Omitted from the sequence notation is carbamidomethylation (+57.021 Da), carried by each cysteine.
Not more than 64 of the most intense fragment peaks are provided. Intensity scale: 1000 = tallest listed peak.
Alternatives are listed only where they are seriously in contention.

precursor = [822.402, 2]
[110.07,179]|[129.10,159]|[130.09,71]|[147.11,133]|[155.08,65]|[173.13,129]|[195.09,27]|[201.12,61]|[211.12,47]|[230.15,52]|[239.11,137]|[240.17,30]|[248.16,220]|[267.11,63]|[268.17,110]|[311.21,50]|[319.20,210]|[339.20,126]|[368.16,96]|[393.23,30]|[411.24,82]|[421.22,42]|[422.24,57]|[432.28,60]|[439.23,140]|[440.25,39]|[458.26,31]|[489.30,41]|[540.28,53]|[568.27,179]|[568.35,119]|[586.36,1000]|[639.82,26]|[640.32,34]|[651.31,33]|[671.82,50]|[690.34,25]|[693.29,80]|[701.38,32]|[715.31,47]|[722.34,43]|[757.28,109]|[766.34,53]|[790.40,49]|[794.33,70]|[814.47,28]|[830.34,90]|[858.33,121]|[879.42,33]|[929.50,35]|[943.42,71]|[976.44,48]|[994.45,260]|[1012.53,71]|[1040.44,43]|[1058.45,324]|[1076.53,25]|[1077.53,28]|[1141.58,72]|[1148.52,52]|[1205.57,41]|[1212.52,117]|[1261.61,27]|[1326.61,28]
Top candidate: SITHEM(+15.99)DLDPGLATK
Chance of being right: 99%
Runners-up: none in contention
Modified residues: oxidation on M6
Molecular formula: C69H114N18O26S
Calculated mass: 1642.7872 Da
Share of listed intensity explained: 89%
Peaks accounted for: 110.07 (imm H) | 129.10 (y1-H2O) | 130.09 (y1-NH3) | 147.11 (y1) | 155.08 (int. PG) | 173.13 (a2) | 201.12 (b2) | 211.12 (int. TH-CO) | 230.15 (y2-H2O) | 239.11 (int. TH) | 248.16 (y2) | 267.11 (int. HE) | 268.17 (int. PGL) | 319.20 (y3) | 339.20 (int. PGLA) | 368.16 (int. THE) | 411.24 (a4) | 421.22 (b4-H2O) | 432.28 (y4) | 439.23 (b4) | 440.25 (int. PGLAT) | 489.30 (y5) | 540.28 (a5) | 568.27 (b5) | 568.35 (y6-H2O) | 586.36 (y6) | 639.82 (y12-CH4SO 2+) | 640.32 (y12-CH4SO 2+ M+1) | 651.31 (b6-CH4SO) | 671.82 (y12 2+) | 690.34 (y13-CH4SO 2+) | 701.38 (y7) | 715.31 (b6) | 722.34 (y13 2+) | 766.34 (b7-CH4SO) | 790.40 (precursor-CH4SO 2+) | 814.47 (y8) | 830.34 (b7) | 879.42 (b8-CH4SO) | 929.50 (y9) | 943.42 (b8) | 994.45 (b9-CH4SO) | 1012.53 (y10-CH4SO) | 1040.44 (b9-H2O) | 1058.45 (b9) | 1076.53 (y10) | 1077.53 (y10 M+1) | 1141.58 (y11-CH4SO) | 1148.52 (b11-CH4SO) | 1205.57 (y11) | 1212.52 (b11) | 1261.61 (b12-CH4SO)

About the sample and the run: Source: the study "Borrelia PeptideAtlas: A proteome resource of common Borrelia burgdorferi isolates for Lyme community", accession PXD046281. Biological source: Borreliella burgdorferi. Conditions of this sample: run type: fraction series; strain: B31-5A4; extract: total proteome, high pH reversed-phase fractionation; fraction: fraction 12.